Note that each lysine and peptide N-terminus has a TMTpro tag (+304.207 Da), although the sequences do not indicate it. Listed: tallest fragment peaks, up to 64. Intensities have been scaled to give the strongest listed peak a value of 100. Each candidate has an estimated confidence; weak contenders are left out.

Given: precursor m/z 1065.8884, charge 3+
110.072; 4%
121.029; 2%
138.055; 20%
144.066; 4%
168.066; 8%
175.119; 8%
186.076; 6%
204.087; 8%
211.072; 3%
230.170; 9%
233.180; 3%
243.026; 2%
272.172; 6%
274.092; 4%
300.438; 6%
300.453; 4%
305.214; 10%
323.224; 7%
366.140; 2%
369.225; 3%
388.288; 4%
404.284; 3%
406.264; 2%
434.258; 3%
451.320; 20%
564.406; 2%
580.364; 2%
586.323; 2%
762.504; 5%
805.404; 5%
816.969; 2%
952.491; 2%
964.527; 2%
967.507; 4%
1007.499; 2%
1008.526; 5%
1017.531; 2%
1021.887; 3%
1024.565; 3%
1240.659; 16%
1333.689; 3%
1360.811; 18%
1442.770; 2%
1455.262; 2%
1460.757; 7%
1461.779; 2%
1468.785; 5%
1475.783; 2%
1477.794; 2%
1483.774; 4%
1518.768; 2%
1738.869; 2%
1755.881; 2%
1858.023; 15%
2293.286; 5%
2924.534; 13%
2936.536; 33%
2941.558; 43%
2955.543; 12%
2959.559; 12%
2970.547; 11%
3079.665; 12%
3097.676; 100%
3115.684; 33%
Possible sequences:
* ENQEPLRS(+79.97)PEVGDEEALRPLTK, 0.90
PTMs: phosphorylation on S8; Matched intensity: 18%; Bond coverage: 7 of 21; From protein: Nestin (NES, P48681); Position in protein: 673-694; Taxon: Homo sapiens
Peak annotations: 451.32 (y1), 762.50 (y4), 1360.81 (y9), 1858.02 (y14), 434.26 (b1), 805.40 (b4), 586.32 (b7(2+)), 2293.29 (y18-H3PO4), 1240.66 (b8-H3PO4), 406.26 (a1), 305.21 (whole tag)

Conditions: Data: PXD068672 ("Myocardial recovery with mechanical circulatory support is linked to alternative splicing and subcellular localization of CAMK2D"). Organism of origin: Homo sapiens. Recorded for this sample: material: left ventricular myocardium. Protease used: trypsin. Acquired on Q Exactive HF-X. The software merged each recognised isotope cluster into one peak at charge 1.